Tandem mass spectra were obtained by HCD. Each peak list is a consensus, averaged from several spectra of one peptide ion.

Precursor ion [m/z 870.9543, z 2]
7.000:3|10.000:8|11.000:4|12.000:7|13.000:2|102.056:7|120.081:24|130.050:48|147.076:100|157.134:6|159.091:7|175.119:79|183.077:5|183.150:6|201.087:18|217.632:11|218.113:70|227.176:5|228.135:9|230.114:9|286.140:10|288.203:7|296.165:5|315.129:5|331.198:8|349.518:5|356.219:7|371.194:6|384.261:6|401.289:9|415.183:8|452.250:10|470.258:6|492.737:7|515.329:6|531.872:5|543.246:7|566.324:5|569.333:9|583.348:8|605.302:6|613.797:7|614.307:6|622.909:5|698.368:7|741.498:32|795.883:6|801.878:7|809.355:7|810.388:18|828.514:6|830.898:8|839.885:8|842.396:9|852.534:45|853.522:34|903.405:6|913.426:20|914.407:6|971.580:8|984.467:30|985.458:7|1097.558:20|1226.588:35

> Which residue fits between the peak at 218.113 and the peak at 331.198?
The peaks are 113.085 apart, matching leucine or isoleucine (L/I) with residue mass 113.084.

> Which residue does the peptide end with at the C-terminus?
It is glutamine (Q).

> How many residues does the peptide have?
It contains 17 residues.

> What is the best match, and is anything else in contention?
{"ADVEQGLEAALELALAQ": "99%"}

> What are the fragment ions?
102.056: E immonium
130.050: y1-NH3
147.076: y1
201.087: y2-NH3
218.113: y2
286.140: b3
315.129: int. EQG
331.198: y3
356.219: int. LEL
371.194: int. GLEA
415.183: b4
515.329: y5
543.246: b5
842.396: b8
913.426: b9
984.467: b10
985.458: b10 isotope
1097.558: b11
1226.588: b12

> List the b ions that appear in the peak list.
b3, b4, b5, b8, b9, b10, b11 and b12.

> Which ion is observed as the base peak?
m/z 147.076 = y1; the last residue (Q), charge 1+.

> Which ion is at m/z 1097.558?
At m/z 1097.558 the ion is b11, which denotes the first 11 residues (ADVEQGLEAAL), charge 1+.